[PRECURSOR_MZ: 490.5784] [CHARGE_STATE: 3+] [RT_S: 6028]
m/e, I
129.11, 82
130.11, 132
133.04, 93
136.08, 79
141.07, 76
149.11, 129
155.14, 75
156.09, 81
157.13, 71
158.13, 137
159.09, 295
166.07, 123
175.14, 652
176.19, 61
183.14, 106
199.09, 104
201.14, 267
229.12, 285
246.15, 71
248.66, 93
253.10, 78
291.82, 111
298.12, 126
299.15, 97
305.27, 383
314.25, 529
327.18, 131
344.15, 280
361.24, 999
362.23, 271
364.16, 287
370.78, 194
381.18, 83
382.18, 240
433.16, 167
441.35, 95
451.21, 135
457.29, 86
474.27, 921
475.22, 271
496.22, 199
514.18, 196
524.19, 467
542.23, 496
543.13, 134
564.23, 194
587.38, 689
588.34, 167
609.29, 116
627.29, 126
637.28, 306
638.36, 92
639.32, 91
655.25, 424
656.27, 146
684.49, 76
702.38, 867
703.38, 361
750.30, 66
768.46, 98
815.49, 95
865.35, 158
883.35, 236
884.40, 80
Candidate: EDHC[Carbamidomethyl]LLDLLWR
P(correct): 99%
Modified residues: carbamidomethylation on C4
Elemental formula: C65H100N18O19S
Explained intensity: 68%
Cleavages seen: 8 of 10
Protein match: Formyltetrahydrofolate deformylase (purU, I7FIK2)
Species: Mycolicibacterium smegmatis
Measured neutral mass: 1468.713 Da
Order taken from the database: E1-H3
Fragment annotation:
158.13,y1-NH3
159.09,W immonium
175.14,y1
344.15,y2-NH3
361.24,y2
362.23,y2 M+1
364.16,b3-H2O
382.18,b3
433.16,b7-H2O^2
457.29,y3-NH3
474.27,y3
475.22,y3 M+1
514.18,a4
524.19,b4-H2O
542.23,b4
543.13,b4 M+1
587.38,y4
588.34,y4 M+1
637.28,b5-H2O
638.36,b5-H2O M+1
655.25,b5
656.27,b5 M+1
684.49,y5-H2O
702.38,y5
703.38,y5 M+1
750.30,b6-H2O
768.46,b6
815.49,y6
865.35,b7-H2O
883.35,b7
884.40,b7 M+1

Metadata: The sample was obtained from Mycolicibacterium smegmatis. Sample conditions: material: whole cells; medium: Middlebrook 7H9; time: mid-exponential phase (OD600 0.8); genotype: nagA deletion mutant. The proteins had been digested by trypsin. Instrument | Orbitrap Fusion. Fragment m/z values are accurate only to about 0.5.